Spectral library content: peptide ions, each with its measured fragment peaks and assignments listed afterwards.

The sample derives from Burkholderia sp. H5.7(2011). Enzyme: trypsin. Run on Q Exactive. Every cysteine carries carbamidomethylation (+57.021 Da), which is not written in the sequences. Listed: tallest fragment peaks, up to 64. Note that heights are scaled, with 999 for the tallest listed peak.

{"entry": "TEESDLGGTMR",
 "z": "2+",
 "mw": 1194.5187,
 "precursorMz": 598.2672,
 "data": [
  {"mz": 84.045, "intensity": 90, "assignment": "E-H2O immonium"},
  {"mz": 84.081, "intensity": 88},
  {"mz": 86.097, "intensity": 91, "assignment": "L/I immonium"},
  {"mz": 101.071, "intensity": 70},
  {"mz": 102.055, "intensity": 77, "assignment": "E immonium"},
  {"mz": 110.072, "intensity": 90},
  {"mz": 129.102, "intensity": 96},
  {"mz": 136.076, "intensity": 100},
  {"mz": 140.071, "intensity": 81},
  {"mz": 175.119, "intensity": 250, "assignment": "y1"},
  {"mz": 185.092, "intensity": 76},
  {"mz": 203.103, "intensity": 999, "assignment": "a2"},
  {"mz": 207.883, "intensity": 117},
  {"mz": 207.905, "intensity": 197},
  {"mz": 213.089, "intensity": 57, "assignment": "b2-H2O"},
  {"mz": 225.902, "intensity": 58},
  {"mz": 231.098, "intensity": 817, "assignment": "b2"},
  {"mz": 303.677, "intensity": 212},
  {"mz": 464.227, "intensity": 65, "assignment": "y4"},
  {"mz": 521.249, "intensity": 535, "assignment": "y5"},
  {"mz": 569.376, "intensity": 165},
  {"mz": 569.714, "intensity": 62},
  {"mz": 634.335, "intensity": 529, "assignment": "y6"},
  {"mz": 653.319, "intensity": 104},
  {"mz": 749.357, "intensity": 261, "assignment": "y7"},
  {"mz": 836.392, "intensity": 662, "assignment": "y8"},
  {"mz": 884.485, "intensity": 56},
  {"mz": 965.436, "intensity": 834, "assignment": "y9"}
]}
Estimated probability: 99%

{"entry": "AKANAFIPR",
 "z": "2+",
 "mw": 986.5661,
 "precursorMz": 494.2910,
 "data": [
  {"mz": 70.065, "intensity": 75, "assignment": "P immonium"},
  {"mz": 72.081, "intensity": 123},
  {"mz": 74.060, "intensity": 37},
  {"mz": 84.045, "intensity": 19},
  {"mz": 84.081, "intensity": 165, "assignment": "K-NH3 immonium"},
  {"mz": 86.097, "intensity": 296, "assignment": "L/I immonium"},
  {"mz": 88.039, "intensity": 14},
  {"mz": 101.072, "intensity": 13},
  {"mz": 110.071, "intensity": 47},
  {"mz": 112.087, "intensity": 17, "assignment": "R-NH3 immonium"},
  {"mz": 120.081, "intensity": 45, "assignment": "F immonium"},
  {"mz": 129.102, "intensity": 999},
  {"mz": 130.086, "intensity": 13},
  {"mz": 136.075, "intensity": 14},
  {"mz": 143.117, "intensity": 13},
  {"mz": 144.003, "intensity": 13},
  {"mz": 155.117, "intensity": 53},
  {"mz": 157.133, "intensity": 109},
  {"mz": 173.128, "intensity": 17},
  {"mz": 175.118, "intensity": 82, "assignment": "y1"},
  {"mz": 182.128, "intensity": 13, "assignment": "b2-H2O"},
  {"mz": 183.112, "intensity": 47, "assignment": "b2-NH3"},
  {"mz": 185.128, "intensity": 100},
  {"mz": 199.108, "intensity": 13},
  {"mz": 200.139, "intensity": 213, "assignment": "b2"},
  {"mz": 201.123, "intensity": 46},
  {"mz": 208.442, "intensity": 56},
  {"mz": 210.123, "intensity": 18},
  {"mz": 228.134, "intensity": 77},
  {"mz": 239.114, "intensity": 21},
  {"mz": 252.134, "intensity": 13},
  {"mz": 253.165, "intensity": 42, "assignment": "b3-H2O"},
  {"mz": 255.144, "intensity": 86, "assignment": "y2-NH3"},
  {"mz": 271.176, "intensity": 81, "assignment": "b3"},
  {"mz": 272.171, "intensity": 152, "assignment": "y2"},
  {"mz": 303.672, "intensity": 18},
  {"mz": 332.191, "intensity": 19},
  {"mz": 333.153, "intensity": 19, "assignment": "int NAF"},
  {"mz": 333.196, "intensity": 21},
  {"mz": 385.253, "intensity": 55, "assignment": "y3"},
  {"mz": 404.183, "intensity": 21},
  {"mz": 444.735, "intensity": 24},
  {"mz": 450.259, "intensity": 35, "assignment": "y8-NH3^2"},
  {"mz": 458.769, "intensity": 116, "assignment": "y8^2"},
  {"mz": 464.254, "intensity": 55},
  {"mz": 466.243, "intensity": 16},
  {"mz": 486.269, "intensity": 15},
  {"mz": 529.307, "intensity": 18},
  {"mz": 530.306, "intensity": 23},
  {"mz": 532.324, "intensity": 138, "assignment": "y4"},
  {"mz": 567.281, "intensity": 42},
  {"mz": 575.318, "intensity": 41},
  {"mz": 603.362, "intensity": 113, "assignment": "y5"},
  {"mz": 604.354, "intensity": 21},
  {"mz": 703.350, "intensity": 21},
  {"mz": 704.359, "intensity": 56},
  {"mz": 715.399, "intensity": 17},
  {"mz": 717.404, "intensity": 270, "assignment": "y6"},
  {"mz": 751.411, "intensity": 81},
  {"mz": 771.419, "intensity": 16, "assignment": "y7-NH3"},
  {"mz": 788.439, "intensity": 663, "assignment": "y7"},
  {"mz": 802.424, "intensity": 13},
  {"mz": 803.437, "intensity": 85},
  {"mz": 874.470, "intensity": 29}
]}
Estimated probability: 99%

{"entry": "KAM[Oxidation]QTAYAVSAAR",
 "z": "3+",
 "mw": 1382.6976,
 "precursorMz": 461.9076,
 "data": [
  {"mz": 101.071, "intensity": 61, "assignment": "Q immonium"},
  {"mz": 110.072, "intensity": 364},
  {"mz": 115.087, "intensity": 90},
  {"mz": 129.103, "intensity": 310},
  {"mz": 130.087, "intensity": 102},
  {"mz": 136.076, "intensity": 999, "assignment": "Y immonium"},
  {"mz": 141.103, "intensity": 58},
  {"mz": 143.082, "intensity": 79},
  {"mz": 143.118, "intensity": 202},
  {"mz": 147.113, "intensity": 93},
  {"mz": 158.092, "intensity": 99, "assignment": "y1-NH3"},
  {"mz": 159.076, "intensity": 122},
  {"mz": 166.050, "intensity": 59},
  {"mz": 169.097, "intensity": 59},
  {"mz": 171.113, "intensity": 58},
  {"mz": 175.120, "intensity": 412, "assignment": "y1"},
  {"mz": 181.109, "intensity": 77},
  {"mz": 183.077, "intensity": 182},
  {"mz": 185.093, "intensity": 69},
  {"mz": 200.104, "intensity": 217},
  {"mz": 207.114, "intensity": 102},
  {"mz": 208.134, "intensity": 87},
  {"mz": 209.104, "intensity": 139},
  {"mz": 229.131, "intensity": 109, "assignment": "y2-NH3"},
  {"mz": 235.109, "intensity": 106},
  {"mz": 244.167, "intensity": 76},
  {"mz": 246.156, "intensity": 100, "assignment": "y2"},
  {"mz": 266.638, "intensity": 58},
  {"mz": 274.188, "intensity": 56},
  {"mz": 279.639, "intensity": 104, "assignment": "b5-H2O^2"},
  {"mz": 317.193, "intensity": 160, "assignment": "y3"},
  {"mz": 404.226, "intensity": 964, "assignment": "y4"},
  {"mz": 418.716, "intensity": 59},
  {"mz": 425.213, "intensity": 101},
  {"mz": 446.215, "intensity": 56},
  {"mz": 482.285, "intensity": 82},
  {"mz": 488.293, "intensity": 59},
  {"mz": 503.295, "intensity": 419, "assignment": "y5"},
  {"mz": 538.300, "intensity": 111},
  {"mz": 558.274, "intensity": 58, "assignment": "b5-H2O"},
  {"mz": 574.332, "intensity": 384, "assignment": "y6"},
  {"mz": 576.349, "intensity": 92},
  {"mz": 581.352, "intensity": 91},
  {"mz": 601.372, "intensity": 89},
  {"mz": 630.311, "intensity": 100},
  {"mz": 639.347, "intensity": 129},
  {"mz": 647.321, "intensity": 185, "assignment": "b6"},
  {"mz": 648.324, "intensity": 274},
  {"mz": 650.313, "intensity": 81},
  {"mz": 674.352, "intensity": 66},
  {"mz": 690.358, "intensity": 56},
  {"mz": 708.365, "intensity": 60},
  {"mz": 716.395, "intensity": 218},
  {"mz": 722.354, "intensity": 140},
  {"mz": 726.379, "intensity": 834},
  {"mz": 737.391, "intensity": 164, "assignment": "y7"},
  {"mz": 738.400, "intensity": 198},
  {"mz": 787.432, "intensity": 217},
  {"mz": 811.386, "intensity": 125},
  {"mz": 818.428, "intensity": 57},
  {"mz": 819.420, "intensity": 64},
  {"mz": 837.410, "intensity": 120},
  {"mz": 882.435, "intensity": 91},
  {"mz": 883.427, "intensity": 91}
]}
Estimated probability: 99%

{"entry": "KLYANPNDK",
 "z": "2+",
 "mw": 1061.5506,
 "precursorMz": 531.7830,
 "data": [
  {"mz": 74.061, "intensity": 63},
  {"mz": 84.045, "intensity": 19},
  {"mz": 84.081, "intensity": 873, "assignment": "K-NH3 immonium"},
  {"mz": 86.097, "intensity": 111, "assignment": "L/I immonium"},
  {"mz": 101.072, "intensity": 17},
  {"mz": 101.108, "intensity": 86, "assignment": "a1"},
  {"mz": 110.071, "intensity": 98},
  {"mz": 129.102, "intensity": 999, "assignment": "y1-H2O"},
  {"mz": 130.086, "intensity": 67, "assignment": "y1-NH3"},
  {"mz": 136.076, "intensity": 26, "assignment": "Y immonium"},
  {"mz": 143.119, "intensity": 20},
  {"mz": 147.113, "intensity": 75, "assignment": "y1"},
  {"mz": 155.082, "intensity": 16},
  {"mz": 173.129, "intensity": 260},
  {"mz": 175.119, "intensity": 62},
  {"mz": 187.108, "intensity": 77},
  {"mz": 197.165, "intensity": 110},
  {"mz": 201.124, "intensity": 68},
  {"mz": 209.578, "intensity": 29},
  {"mz": 212.104, "intensity": 19},
  {"mz": 224.177, "intensity": 49, "assignment": "b2-H2O"},
  {"mz": 225.160, "intensity": 27, "assignment": "b2-NH3"},
  {"mz": 226.117, "intensity": 17},
  {"mz": 242.187, "intensity": 60, "assignment": "b2"},
  {"mz": 247.144, "intensity": 20},
  {"mz": 252.109, "intensity": 24},
  {"mz": 262.139, "intensity": 56, "assignment": "y2"},
  {"mz": 284.161, "intensity": 183},
  {"mz": 303.683, "intensity": 18},
  {"mz": 327.131, "intensity": 59, "assignment": "int PND"},
  {"mz": 376.182, "intensity": 27, "assignment": "y3"},
  {"mz": 377.203, "intensity": 18},
  {"mz": 387.234, "intensity": 16, "assignment": "b3-H2O"},
  {"mz": 395.231, "intensity": 19},
  {"mz": 405.249, "intensity": 16, "assignment": "b3"},
  {"mz": 455.224, "intensity": 19, "assignment": "y4-H2O"},
  {"mz": 456.213, "intensity": 55, "assignment": "y4-NH3"},
  {"mz": 470.759, "intensity": 18},
  {"mz": 473.236, "intensity": 246, "assignment": "y4"},
  {"mz": 475.759, "intensity": 16},
  {"mz": 518.008, "intensity": 64},
  {"mz": 518.346, "intensity": 47},
  {"mz": 523.771, "intensity": 113},
  {"mz": 573.302, "intensity": 25, "assignment": "b5-NH3"},
  {"mz": 574.304, "intensity": 29},
  {"mz": 587.277, "intensity": 49, "assignment": "y5"},
  {"mz": 588.282, "intensity": 58},
  {"mz": 591.321, "intensity": 18},
  {"mz": 658.312, "intensity": 67, "assignment": "y6"},
  {"mz": 659.316, "intensity": 97},
  {"mz": 676.278, "intensity": 19},
  {"mz": 740.392, "intensity": 27},
  {"mz": 753.394, "intensity": 16},
  {"mz": 758.402, "intensity": 123},
  {"mz": 765.395, "intensity": 17},
  {"mz": 790.350, "intensity": 21},
  {"mz": 805.358, "intensity": 19},
  {"mz": 821.384, "intensity": 158, "assignment": "y7"},
  {"mz": 822.384, "intensity": 445},
  {"mz": 917.449, "intensity": 19},
  {"mz": 918.443, "intensity": 21},
  {"mz": 934.444, "intensity": 17},
  {"mz": 935.467, "intensity": 225},
  {"mz": 945.458, "intensity": 16}
]}
Estimated probability: 99%

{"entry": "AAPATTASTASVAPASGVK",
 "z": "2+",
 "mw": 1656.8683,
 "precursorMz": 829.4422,
 "data": [
  {"mz": 120.099, "intensity": 97},
  {"mz": 141.102, "intensity": 104},
  {"mz": 169.096, "intensity": 403},
  {"mz": 208.887, "intensity": 175},
  {"mz": 208.910, "intensity": 154},
  {"mz": 240.133, "intensity": 155, "assignment": "b3"},
  {"mz": 252.133, "intensity": 434, "assignment": "int PAT-H2O"},
  {"mz": 270.144, "intensity": 451, "assignment": "int PAT"},
  {"mz": 303.659, "intensity": 157},
  {"mz": 412.215, "intensity": 111, "assignment": "b5"},
  {"mz": 424.217, "intensity": 166},
  {"mz": 558.323, "intensity": 999, "assignment": "y6"},
  {"mz": 629.356, "intensity": 521, "assignment": "y7"},
  {"mz": 729.435, "intensity": 108},
  {"mz": 740.891, "intensity": 123},
  {"mz": 749.895, "intensity": 361, "assignment": "y17-NH3^2"},
  {"mz": 758.905, "intensity": 190},
  {"mz": 815.456, "intensity": 362, "assignment": "y9"},
  {"mz": 816.457, "intensity": 465},
  {"mz": 886.494, "intensity": 167, "assignment": "y10"},
  {"mz": 887.495, "intensity": 333},
  {"mz": 987.543, "intensity": 169, "assignment": "y11"},
  {"mz": 988.538, "intensity": 440},
  {"mz": 1074.570, "intensity": 202, "assignment": "y12"},
  {"mz": 1075.581, "intensity": 878},
  {"mz": 1076.563, "intensity": 149},
  {"mz": 1145.613, "intensity": 120, "assignment": "y13"},
  {"mz": 1146.605, "intensity": 598},
  {"mz": 1247.659, "intensity": 403},
  {"mz": 1348.705, "intensity": 147}
]}
Estimated probability: 99%